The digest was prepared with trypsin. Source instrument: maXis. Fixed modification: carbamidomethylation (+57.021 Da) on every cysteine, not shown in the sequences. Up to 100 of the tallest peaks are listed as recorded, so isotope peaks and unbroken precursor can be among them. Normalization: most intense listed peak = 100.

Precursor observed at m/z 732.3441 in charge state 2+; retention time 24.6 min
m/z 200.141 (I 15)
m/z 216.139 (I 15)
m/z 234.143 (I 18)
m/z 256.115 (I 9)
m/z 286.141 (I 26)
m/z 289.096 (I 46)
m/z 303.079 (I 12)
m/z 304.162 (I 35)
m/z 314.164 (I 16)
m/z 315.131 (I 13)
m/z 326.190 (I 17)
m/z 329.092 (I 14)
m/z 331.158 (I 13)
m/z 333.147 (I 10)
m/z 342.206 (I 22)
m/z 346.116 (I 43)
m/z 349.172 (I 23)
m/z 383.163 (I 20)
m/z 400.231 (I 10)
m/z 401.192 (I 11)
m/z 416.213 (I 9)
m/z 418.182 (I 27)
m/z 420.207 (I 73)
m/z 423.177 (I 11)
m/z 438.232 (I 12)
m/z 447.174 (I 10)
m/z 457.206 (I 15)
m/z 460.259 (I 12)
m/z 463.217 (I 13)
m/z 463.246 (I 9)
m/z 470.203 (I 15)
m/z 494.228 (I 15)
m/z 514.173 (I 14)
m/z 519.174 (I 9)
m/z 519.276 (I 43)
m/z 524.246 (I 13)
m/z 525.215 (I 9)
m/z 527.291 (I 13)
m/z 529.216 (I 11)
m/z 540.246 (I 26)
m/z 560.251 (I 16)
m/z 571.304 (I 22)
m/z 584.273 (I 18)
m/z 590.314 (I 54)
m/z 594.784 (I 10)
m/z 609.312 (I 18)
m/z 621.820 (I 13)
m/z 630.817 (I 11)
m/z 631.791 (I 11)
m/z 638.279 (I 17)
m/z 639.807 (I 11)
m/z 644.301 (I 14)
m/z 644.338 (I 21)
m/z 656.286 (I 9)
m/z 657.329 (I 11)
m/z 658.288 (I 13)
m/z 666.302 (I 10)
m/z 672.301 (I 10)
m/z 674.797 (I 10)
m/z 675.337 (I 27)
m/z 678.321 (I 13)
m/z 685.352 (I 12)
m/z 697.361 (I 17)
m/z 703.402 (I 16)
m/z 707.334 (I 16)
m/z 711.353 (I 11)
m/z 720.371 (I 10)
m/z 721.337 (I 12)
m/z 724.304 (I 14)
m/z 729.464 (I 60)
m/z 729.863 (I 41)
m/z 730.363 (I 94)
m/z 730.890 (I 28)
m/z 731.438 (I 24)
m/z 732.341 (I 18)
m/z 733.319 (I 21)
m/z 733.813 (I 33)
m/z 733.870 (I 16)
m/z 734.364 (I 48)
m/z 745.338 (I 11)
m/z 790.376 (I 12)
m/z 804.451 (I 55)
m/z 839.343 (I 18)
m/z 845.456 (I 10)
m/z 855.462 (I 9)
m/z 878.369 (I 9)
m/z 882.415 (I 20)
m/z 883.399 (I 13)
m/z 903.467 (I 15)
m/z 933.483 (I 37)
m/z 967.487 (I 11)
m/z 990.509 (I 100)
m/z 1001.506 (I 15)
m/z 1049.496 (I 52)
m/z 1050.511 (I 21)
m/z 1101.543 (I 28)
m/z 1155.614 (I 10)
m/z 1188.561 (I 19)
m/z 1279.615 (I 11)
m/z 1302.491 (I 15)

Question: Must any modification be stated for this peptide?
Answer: No, there is none to report.

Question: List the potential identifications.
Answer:
1. ANCQGETLAVADSK - confident

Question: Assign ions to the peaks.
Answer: {"234.143": "y2", "286.141": "internal-VAD", "315.131": "internal-QGE", "329.092": "b3-NH3", "331.158": "y3-H2O", "346.116": "b3", "349.172": "y3", "420.207": "y4", "514.173": "b5-NH3", "519.276": "y5", "590.314": "y6", "639.807": "y12++", "703.402": "y7", "732.341": "parent++", "804.451": "y8", "933.483": "y9", "990.509": "y10", "1101.543": "y11-NH3"}

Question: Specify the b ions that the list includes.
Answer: b3.

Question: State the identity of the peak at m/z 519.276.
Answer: The ion at m/z 519.276 is y5, corresponding to the last 5 residues (VADSK), charge 1+.

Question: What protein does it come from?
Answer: Probable nucleolar protein 5-2 (NOP5-2, Q9MAB3), residues 79 to 92.